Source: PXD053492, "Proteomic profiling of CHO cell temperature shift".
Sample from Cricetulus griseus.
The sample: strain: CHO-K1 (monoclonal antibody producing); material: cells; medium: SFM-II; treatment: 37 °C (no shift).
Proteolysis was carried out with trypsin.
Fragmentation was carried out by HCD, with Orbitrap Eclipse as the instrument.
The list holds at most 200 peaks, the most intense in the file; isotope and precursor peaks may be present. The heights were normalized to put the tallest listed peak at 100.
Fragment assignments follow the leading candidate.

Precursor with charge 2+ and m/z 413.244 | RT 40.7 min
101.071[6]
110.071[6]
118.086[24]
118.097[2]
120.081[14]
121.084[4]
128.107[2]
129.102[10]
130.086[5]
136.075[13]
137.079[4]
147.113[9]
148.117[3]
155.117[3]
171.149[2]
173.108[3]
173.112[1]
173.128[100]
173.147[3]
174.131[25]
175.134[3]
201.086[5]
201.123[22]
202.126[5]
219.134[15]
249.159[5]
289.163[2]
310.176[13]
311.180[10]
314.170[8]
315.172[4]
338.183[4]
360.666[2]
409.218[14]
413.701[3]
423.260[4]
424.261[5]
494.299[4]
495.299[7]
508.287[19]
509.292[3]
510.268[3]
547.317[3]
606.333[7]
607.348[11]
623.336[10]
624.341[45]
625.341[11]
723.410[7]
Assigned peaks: imm(H) = 110.071 | y1 = 118.086 | a2 = 173.128 | a2 M+1 = 174.131 | a2 M+2 = 175.134 | b2 = 201.123 | b2 M+1 = 202.126 | y2 = 219.134 | b3 = 338.183 | b4 = 409.218 | b5 = 508.287 | b5 M+1 = 509.292
Sequences that fit:
- VTHAVVTV (secure, 99%)
Monoisotopic mass: 824.4756 Da
Bond coverage: 6 of 7
Specificity: one end was not made by the enzyme